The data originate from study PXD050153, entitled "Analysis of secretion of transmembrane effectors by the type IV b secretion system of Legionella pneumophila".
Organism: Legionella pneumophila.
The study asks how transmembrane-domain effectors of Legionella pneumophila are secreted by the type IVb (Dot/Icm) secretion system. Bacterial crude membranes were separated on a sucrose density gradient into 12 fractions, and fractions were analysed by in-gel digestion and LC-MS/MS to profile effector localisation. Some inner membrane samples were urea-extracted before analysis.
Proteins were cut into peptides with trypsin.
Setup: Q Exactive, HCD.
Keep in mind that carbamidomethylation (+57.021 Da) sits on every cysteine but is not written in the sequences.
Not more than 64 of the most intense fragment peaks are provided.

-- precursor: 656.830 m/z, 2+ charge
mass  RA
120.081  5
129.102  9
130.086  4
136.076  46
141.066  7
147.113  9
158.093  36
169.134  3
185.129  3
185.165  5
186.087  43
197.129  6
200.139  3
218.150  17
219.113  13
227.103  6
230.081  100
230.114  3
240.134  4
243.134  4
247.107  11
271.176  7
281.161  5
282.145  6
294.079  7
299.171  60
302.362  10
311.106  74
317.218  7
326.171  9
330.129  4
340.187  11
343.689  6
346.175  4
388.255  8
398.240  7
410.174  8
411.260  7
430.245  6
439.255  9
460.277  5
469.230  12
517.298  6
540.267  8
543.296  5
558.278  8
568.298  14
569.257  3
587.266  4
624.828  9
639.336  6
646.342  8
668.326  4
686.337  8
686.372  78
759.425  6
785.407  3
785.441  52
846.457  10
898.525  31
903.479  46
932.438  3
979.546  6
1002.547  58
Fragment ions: y1-H2O (129.102) | y1-NH3 (130.086) | Y immonium (136.076) | y1 (147.113) | y2-H2O (200.139) | y2 (218.150) | b2-CH4SO (247.107) | b2 (311.106) | y3 (317.218) | internal EEA (330.129) | b3-CH4SO (346.175) | y4 (388.255) | b3 (410.174) | y5 (517.298) | precursor-CH4SO 2+ (624.828) | y6 (646.342) | y7 (759.425) | y8 (846.457) | y9 (903.479) | b9-CH4SO (932.438) | y10 (1002.547)
Possible peptides:
* YM[Oxidation]VGSIEEAVAK (0.99)
Formula: C57H93N13O20S; Calculated monoisotopic mass: 1311.6381 Da; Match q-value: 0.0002; Measured neutral mass: 1311.645 Da; Specificity: one end was not made by the enzyme; Order taken from the database: Y1-M2